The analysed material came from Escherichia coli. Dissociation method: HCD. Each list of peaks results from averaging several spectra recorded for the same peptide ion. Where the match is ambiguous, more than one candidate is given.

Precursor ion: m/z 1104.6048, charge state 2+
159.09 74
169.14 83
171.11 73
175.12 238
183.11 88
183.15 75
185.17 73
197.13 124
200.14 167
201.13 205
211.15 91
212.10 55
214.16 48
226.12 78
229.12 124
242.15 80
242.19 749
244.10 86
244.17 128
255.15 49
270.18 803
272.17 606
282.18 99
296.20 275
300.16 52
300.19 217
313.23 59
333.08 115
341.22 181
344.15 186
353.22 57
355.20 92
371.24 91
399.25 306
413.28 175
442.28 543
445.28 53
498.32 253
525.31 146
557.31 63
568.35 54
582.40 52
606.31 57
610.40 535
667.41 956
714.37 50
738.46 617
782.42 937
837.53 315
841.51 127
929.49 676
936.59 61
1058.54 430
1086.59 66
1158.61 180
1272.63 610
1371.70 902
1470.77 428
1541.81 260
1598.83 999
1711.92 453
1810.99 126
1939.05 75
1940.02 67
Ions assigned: VP-CO internal at 169.14 | b1 at 171.11 | y1 at 175.12 | VP internal at 197.13 | VE-CO internal at 201.13 | PQ internal at 226.12 | VE internal at 229.12 | IGA internal at 242.15 | a2 at 242.19 | QD internal at 244.10 | y2-NH3 at 255.15 | b2 at 270.18 | y2 at 272.17 | QVI internal at 341.22 | DVE internal at 344.15 | y3 at 371.24 | y4 at 442.28 | y5 at 557.31 | a5 at 582.40 | b5 at 610.40 | b7 at 738.46 | y7 at 782.42 | b8 at 837.53 | y8 at 929.49 | b9 at 936.59 | y9 at 1058.54 | y11 at 1272.63 | y12 at 1371.70 | y13 at 1470.77 | y14 at 1541.81 | y15 at 1598.83 | y16 at 1711.92 | y17 at 1810.99 | y18 at 1939.05
First choice: [+57.0215]-IVQVIGAVVDVEFPQDAVPR
Certainty: 0.99
Matched intensity: 74%; Taxon: Escherichia coli